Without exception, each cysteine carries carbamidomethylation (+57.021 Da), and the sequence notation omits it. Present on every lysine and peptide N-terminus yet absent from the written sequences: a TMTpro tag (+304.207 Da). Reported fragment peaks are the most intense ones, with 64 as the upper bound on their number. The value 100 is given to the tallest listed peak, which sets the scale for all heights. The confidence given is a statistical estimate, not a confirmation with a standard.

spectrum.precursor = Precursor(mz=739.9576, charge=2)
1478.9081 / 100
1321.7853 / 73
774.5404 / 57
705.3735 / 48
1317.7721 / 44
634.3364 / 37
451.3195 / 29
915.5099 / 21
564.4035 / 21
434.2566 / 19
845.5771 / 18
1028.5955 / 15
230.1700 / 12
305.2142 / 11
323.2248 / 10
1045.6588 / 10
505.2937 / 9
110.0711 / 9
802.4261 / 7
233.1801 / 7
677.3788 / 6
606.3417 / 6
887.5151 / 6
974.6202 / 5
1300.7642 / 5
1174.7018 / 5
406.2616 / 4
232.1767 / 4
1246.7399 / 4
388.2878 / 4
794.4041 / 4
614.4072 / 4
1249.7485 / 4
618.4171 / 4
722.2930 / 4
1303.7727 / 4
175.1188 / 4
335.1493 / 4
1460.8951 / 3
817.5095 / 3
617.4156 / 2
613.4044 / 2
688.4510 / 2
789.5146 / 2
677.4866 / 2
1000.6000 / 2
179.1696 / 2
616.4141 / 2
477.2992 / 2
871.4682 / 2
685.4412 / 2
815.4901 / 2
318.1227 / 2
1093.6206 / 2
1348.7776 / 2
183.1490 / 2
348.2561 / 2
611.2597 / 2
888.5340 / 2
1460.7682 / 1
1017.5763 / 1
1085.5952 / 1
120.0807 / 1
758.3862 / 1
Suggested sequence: EAEAPILK (high)
Elemental formula: C55[13C]14H117N11[15N]4O19; Mass error: +0.4 ppm; Share of listed intensity explained: 63%; Bond coverage: 7 of 7; Source protein: Apoptotic chromatin condensation inducer in the nucleus (Acin1, E9PST5); Organism: Rattus norvegicus; Observed mass: 1477.901 Da; Residues the ladder does not order: none
Peak annotations: 451.3195: y1, 564.4035: y2, 677.4866: y3, 774.5404: y4, 845.5771: y5, 974.6202: y6, 1045.6588: y7, 434.2566: b1, 505.2937: b2, 634.3364: b3, 705.3735: b4, 802.4261: b5, 915.5099: b6, 1028.5955: b7, 406.2616: a1, 477.2992: a2, 606.3417: a3, 677.3788: a4, 887.5151: a6, 1000.6000: a7, 1478.9081: precursor, 305.2142: whole tag

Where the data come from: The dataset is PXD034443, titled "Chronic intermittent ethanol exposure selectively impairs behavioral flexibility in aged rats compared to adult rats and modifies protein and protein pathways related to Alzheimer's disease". Material from Rattus norvegicus was analysed. Recorded for this sample: material: hippocampus; time: aged (70 weeks old at start); tmt mix: ethanol gavage and water gavage rats; fraction: 21. Proteins were digested with trypsin. Mass spectrometer used: Q Exactive HF.